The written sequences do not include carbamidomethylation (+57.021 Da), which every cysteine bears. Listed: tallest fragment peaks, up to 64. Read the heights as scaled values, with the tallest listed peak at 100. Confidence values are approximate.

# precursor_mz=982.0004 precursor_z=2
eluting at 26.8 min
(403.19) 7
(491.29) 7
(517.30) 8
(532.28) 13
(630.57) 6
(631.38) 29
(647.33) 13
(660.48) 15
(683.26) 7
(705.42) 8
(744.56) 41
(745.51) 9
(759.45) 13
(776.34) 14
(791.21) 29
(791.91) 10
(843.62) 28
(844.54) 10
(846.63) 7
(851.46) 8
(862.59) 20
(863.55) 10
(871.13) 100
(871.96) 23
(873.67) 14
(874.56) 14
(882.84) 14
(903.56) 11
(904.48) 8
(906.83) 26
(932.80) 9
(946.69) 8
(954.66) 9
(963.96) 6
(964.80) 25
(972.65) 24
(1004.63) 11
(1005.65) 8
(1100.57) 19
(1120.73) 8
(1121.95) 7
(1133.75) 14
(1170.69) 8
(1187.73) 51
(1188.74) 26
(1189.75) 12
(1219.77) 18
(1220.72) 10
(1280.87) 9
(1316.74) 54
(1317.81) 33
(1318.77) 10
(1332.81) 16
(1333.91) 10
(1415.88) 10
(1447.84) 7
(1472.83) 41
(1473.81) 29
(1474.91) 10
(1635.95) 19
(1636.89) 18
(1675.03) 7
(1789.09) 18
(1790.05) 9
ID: AKQYGVESQEVLNQVDR, probability 0.99
Mods: none | Chemical formula: C83H135N25O30 | Calculated monoisotopic mass: 1961.9807 Da | Intensity explained: 58% | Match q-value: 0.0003 | Protein: Protein YukE (yukE, C0SP85) | Location: 16-32 | Observed mass: 1961.986 Da | Peptide ends: one end was not made by the enzyme
Fragment annotation:
(403.19) 7 unassigned
(491.29) 7 b4
(517.30) 8 y4
(532.28) 13 unassigned
(630.57) 6 b6-NH3
(631.38) 29 y5
(647.33) 13 b6
(660.48) 15 unassigned
(683.26) 7 unassigned
(705.42) 8 unassigned
(744.56) 41 y6
(745.51) 9 y6 13C
(759.45) 13 b7-NH3
(776.34) 14 unassigned
(791.21) 29 unassigned
(791.91) 10 unassigned
(843.62) 28 y7
(844.54) 10 y7 13C
(846.63) 7 b8-NH3
(851.46) 8 unassigned
(862.59) 20 unassigned
(863.55) 10 unassigned
(871.13) 100 unassigned
(871.96) 23 unassigned
(873.67) 14 y15-H2O^2
(874.56) 14 unassigned
(882.84) 14 y15^2
(903.56) 11 unassigned
(904.48) 8 unassigned
(906.83) 26 unassigned
(932.80) 9 unassigned
(946.69) 8 y16^2
(954.66) 9 y8-H2O
(963.96) 6 unassigned
(964.80) 25 unassigned
(972.65) 24 y8
(1004.63) 11 unassigned
(1005.65) 8 unassigned
(1100.57) 19 y9
(1120.73) 8 b10
(1121.95) 7 unassigned
(1133.75) 14 unassigned
(1170.69) 8 y10-NH3
(1187.73) 51 y10
(1188.74) 26 y10 13C
(1189.75) 12 unassigned
(1219.77) 18 b11
(1220.72) 10 b11 13C
(1280.87) 9 unassigned
(1316.74) 54 y11
(1317.81) 33 y11 13C
(1318.77) 10 unassigned
(1332.81) 16 b12
(1333.91) 10 b12 13C
(1415.88) 10 y12
(1447.84) 7 unassigned
(1472.83) 41 y13
(1473.81) 29 y13 13C
(1474.91) 10 unassigned
(1635.95) 19 y14
(1636.89) 18 y14 13C
(1675.03) 7 unassigned
(1789.09) 18 b16
(1790.05) 9 b16 13C

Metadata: This one is from Bacillus subtilis subsp. subtilis str. 168. Sample details: strain: 168 trp+; material: cells (intracellular proteins); extract: Arg-C digest; method: LTQ Orbitrap Elite, CID. Fragmentation: CID. Low-resolution MS/MS; allow 0.5 m/z on fragment masses.